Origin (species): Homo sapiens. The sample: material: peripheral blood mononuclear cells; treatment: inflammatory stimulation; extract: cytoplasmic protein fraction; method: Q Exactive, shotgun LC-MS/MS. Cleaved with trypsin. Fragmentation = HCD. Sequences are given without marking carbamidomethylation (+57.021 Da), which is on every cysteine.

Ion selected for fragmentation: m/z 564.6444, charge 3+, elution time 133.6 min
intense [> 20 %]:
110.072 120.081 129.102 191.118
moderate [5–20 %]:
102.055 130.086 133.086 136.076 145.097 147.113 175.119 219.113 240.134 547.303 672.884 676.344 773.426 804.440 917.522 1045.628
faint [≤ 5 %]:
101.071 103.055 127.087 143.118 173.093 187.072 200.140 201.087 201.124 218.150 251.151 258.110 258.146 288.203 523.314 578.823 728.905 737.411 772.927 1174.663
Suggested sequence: FAEGLEKLKECVLR (secure)
Molecular formula: C75H126N20O22S; Mass error: +2.2 ppm; Explained intensity: 65%; Backbone bonds with an ion: 11 of 13; Protein: Rho GTPase-activating protein 45 (ARHGAP45, Q92619); Precursor neutral mass: 1690.911 Da; Order not fixed by the main ion series: G4-L5, C11-V12
Assigned peaks: {"175.12": "y1+", "288.20": "y2+", "547.30": "y4+", "676.34": "y5+", "804.44": "y6+", "917.52": "y7+", "1045.63": "y8+", "523.31": "y8++", "1174.66": "y9+", "672.88": "y11++", "737.41": "y12++", "772.93": "y13++", "219.11": "b2+", "578.82": "y9-H2O++", "191.12": "a2+", "173.09": "internal AE-CO", "187.07": "internal EG", "201.09": "internal AE", "240.13": "internal EK-H2O", "258.11": "internal AEG", "258.15": "internal EK", "102.06": "imm. E", "120.08": "imm. F", "773.43": "y13++ iso1"}